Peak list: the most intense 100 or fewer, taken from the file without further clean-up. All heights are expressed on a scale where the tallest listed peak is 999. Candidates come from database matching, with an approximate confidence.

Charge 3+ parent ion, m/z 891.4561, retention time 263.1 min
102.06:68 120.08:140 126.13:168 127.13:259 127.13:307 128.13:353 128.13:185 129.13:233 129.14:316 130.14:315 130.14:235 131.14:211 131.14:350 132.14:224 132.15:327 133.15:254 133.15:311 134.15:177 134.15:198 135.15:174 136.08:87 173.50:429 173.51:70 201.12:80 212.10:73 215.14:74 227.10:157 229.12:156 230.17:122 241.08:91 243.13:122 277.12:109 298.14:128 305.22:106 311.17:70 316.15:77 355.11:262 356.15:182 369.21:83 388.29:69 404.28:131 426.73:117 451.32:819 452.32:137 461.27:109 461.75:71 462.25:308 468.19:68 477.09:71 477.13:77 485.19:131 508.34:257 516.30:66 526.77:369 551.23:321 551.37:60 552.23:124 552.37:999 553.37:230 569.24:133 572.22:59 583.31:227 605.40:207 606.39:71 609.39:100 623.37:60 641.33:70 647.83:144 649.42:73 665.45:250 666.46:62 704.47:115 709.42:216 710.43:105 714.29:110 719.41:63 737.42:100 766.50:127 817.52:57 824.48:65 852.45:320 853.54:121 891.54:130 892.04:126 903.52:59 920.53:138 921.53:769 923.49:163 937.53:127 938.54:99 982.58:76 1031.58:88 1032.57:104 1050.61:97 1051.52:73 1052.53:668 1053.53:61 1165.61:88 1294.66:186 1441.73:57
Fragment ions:
y(2)	552.37
y(1)	451.32
reporter ion	128.13
reporter ion	131.14
reporter ion	132.15
reporter ion	129.14
reporter ion	130.14
reporter ion	133.15
reporter ion	127.13
reporter ion	127.13
reporter ion	133.15
y(3)	665.45
reporter ion	130.14
reporter ion	129.13
y(2) iso1	553.37
reporter ion	132.14
reporter ion	131.14
reporter ion	134.15
reporter ion	128.13
PEE internal	356.15
reporter ion	134.15
reporter ion	135.15
reporter ion	126.13
b(2)	229.12
imm F	120.08
y(1) iso1	452.32
PEEE internal	485.19
b(3)-H2O	298.14
y(4)	766.50
y(5)	853.54
cleaved tag	305.22
a(2)	201.12
b(3)	316.15
y(6)	982.58
imm E	102.06
y(3) iso1	666.46
PEEES internal	572.22
ID: VESVFETLVEDSPEEESTLTK[+304.2071]
Match confidence: strong, 90%
Next best: none
Elemental formula: C110[13C]7H187N23[15N]2O45 | Calculated monoisotopic mass: 2671.3288 Da | Backbone bonds with an ion: 8 of 20 | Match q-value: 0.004 | Source protein: Hypoxia up-regulated protein 1 (Hyou1, Q9JKR6) | Species: Mus musculus | Measured neutral mass: 2671.346 Da | Stretches of unproven order: V1-E2, V4-E15

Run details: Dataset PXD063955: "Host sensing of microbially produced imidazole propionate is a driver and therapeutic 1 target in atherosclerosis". This sample is of Mus musculus origin. Enzyme: trypsin. Note that the data were acquired on Orbitrap Fusion with HCD fragmentation.